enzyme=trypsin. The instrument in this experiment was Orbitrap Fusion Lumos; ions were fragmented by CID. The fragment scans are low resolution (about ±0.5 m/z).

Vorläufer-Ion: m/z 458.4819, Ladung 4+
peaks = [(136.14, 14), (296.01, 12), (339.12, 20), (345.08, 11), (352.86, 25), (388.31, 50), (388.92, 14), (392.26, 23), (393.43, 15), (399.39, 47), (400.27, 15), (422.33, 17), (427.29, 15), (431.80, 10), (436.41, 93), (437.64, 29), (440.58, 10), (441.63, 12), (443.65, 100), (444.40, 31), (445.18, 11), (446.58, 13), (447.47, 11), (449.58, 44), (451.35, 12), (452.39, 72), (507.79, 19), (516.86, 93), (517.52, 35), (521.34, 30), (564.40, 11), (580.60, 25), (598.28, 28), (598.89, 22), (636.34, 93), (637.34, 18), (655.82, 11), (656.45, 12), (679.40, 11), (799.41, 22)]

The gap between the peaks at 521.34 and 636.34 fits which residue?
Subtraction gives 115.00, which matches the residue mass of aspartate (D) (115.03).

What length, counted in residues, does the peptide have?
Number of residues: 13.

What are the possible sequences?
(tmtpro)-SEDYEQAAAHIHR
Match probability: 0.98
Other contenders: none in contention

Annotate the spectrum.
636.34 = b(3); 516.86 = y(9) 2+; 452.39 = y(8) 2+; 388.31 = y(7) 2+; 399.39 = y(10) 3+; 521.34 = b(2); 598.28 = y(10) 2+; 352.86 = y(6) 2+; 392.26 = b(1); 799.41 = b(4); 637.34 = b(3) M+1; 136.14 = imm(Y); 655.82 = y(11) 2+; 345.08 = y(9) 3+; 564.40 = b(7) 2+

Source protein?
Conserved oligomeric Golgi complex subunit 4 (Cog4, A6IZ72), residues 148 to 160.

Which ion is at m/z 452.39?
m/z 452.39 is labelled y(8) 2+, which refers to the last 8 residues (QAAAHIHR), charge 2+.

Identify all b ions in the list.
b1, b2, b3, b4 and b7.